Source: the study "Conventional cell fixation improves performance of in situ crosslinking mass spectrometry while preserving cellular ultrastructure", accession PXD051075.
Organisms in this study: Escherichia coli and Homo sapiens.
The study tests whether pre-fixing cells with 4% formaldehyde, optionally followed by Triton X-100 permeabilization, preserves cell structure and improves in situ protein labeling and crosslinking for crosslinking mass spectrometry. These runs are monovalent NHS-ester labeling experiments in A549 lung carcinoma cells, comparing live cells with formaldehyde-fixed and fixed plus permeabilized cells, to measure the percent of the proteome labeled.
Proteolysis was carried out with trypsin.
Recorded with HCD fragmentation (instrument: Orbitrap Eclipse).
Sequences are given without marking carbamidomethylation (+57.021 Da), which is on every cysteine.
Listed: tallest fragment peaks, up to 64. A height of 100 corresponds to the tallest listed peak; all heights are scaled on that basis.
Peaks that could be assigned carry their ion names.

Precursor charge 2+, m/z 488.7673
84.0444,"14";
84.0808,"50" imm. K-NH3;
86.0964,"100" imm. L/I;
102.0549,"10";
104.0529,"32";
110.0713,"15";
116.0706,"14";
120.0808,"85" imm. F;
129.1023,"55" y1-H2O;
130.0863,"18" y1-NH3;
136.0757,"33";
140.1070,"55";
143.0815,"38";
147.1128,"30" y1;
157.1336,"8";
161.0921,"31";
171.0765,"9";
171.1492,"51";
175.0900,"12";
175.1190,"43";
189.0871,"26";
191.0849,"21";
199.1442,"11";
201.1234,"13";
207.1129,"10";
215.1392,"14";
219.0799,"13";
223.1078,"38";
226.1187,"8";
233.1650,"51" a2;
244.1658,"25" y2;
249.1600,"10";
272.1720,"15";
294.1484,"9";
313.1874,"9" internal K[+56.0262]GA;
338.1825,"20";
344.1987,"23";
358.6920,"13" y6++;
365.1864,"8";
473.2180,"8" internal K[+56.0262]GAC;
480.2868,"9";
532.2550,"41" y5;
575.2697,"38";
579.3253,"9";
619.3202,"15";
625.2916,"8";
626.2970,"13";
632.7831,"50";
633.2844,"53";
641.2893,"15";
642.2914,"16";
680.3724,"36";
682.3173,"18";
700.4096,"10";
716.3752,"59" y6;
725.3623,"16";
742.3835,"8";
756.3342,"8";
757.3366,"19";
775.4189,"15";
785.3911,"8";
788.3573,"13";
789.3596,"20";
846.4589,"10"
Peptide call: FIK[+56.0262]GACPK - moderate
Observed mass: 975.520 Da